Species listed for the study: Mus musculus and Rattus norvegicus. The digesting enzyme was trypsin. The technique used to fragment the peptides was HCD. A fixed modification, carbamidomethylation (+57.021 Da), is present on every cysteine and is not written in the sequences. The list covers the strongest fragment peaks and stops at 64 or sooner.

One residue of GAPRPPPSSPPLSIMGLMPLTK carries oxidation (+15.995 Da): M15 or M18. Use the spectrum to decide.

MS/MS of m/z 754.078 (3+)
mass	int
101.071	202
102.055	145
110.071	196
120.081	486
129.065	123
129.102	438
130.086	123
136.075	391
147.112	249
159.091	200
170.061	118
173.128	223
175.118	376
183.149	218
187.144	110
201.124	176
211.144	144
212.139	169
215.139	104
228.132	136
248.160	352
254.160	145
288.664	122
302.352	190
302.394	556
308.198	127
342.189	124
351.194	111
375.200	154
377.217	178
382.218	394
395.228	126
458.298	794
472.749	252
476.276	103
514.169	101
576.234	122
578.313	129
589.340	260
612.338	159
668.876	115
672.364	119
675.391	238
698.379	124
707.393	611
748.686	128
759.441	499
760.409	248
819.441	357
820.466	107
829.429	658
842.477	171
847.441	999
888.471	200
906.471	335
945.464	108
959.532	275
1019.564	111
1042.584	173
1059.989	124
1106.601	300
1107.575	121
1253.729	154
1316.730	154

Position of the modification: M15. Written out: GAPRPPPSSPPLSIM[+15.9949]GLMPLTK. Compatible with y5 at 589.340 and y7 at 759.441: M15. Not compatible: M18.

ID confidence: confident
Fragment annotation: y1 at 147.112, y2 at 248.160, y4 at 458.298, y5 at 589.340, y7 at 759.441, y8 at 906.471, y9 at 1019.564, y10 at 1106.601, y12 at 1316.730, y13++ at 707.393, b2 at 129.065, b4 at 382.218, b6++ at 288.664, b8 at 760.409, b9 at 847.441, b10++ at 472.749, y1-H2O at 129.102, y1-NH3 at 130.086, y8-CH4SO at 842.477, y8-H2O at 888.471, y10-CH4SO at 1042.584, y13-CH4SO++ at 675.391, b9-H2O at 829.429, b14-H2O++ at 668.876, a2 at 101.071, a9 at 819.441, int. LS-CO at 173.128, int. PL-CO at 183.149, int. LT-CO at 187.144, int. LS at 201.124, int. PL at 211.144, int. LT at 215.139, int. PR at 254.160, int. PPL at 308.198, int. LMP at 342.189, int. SPPL at 395.228